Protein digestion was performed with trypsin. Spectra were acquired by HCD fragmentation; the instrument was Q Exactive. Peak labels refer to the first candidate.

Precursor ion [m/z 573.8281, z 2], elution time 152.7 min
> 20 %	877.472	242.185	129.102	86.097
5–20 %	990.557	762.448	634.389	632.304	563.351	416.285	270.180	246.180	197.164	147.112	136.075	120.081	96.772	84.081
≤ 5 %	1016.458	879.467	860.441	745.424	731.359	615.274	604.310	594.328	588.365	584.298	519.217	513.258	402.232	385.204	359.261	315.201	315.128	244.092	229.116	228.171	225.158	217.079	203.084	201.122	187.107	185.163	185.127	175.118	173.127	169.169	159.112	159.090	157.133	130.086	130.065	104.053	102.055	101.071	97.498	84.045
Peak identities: a1 129.102 | a2 242.185 | y8 877.472 | imm(L/I) 86.097 | y9 990.557 | imm(K-17) 84.081 | b2 270.180 | y6 634.389 | y7 762.448 | y2 246.180 | y4 416.285 | y5 563.351 | imm(F) 120.081 | y1 147.112 | y7-17 745.424 | b3 385.204 | int LD-28 201.122 | y1-17 130.086 | y8-17 860.441 | imm(Q) 101.071 | imm(Q-17) 84.045 | int LD 229.116 | int DQA 315.128 | b5 584.298 | int DQ 244.092 | b4 513.258 | y2-18 228.171 | y3 359.261 | b6 731.359
Proposed peptides:
- (cam)-VLDQAFGIVK (prob. 0.85)
- anything else (prob. 0.15)
Modified residues: carbamidomethylation on the N-terminus
Formula: C53H87N13O15
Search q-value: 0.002
Precursor neutral mass: 1145.642 Da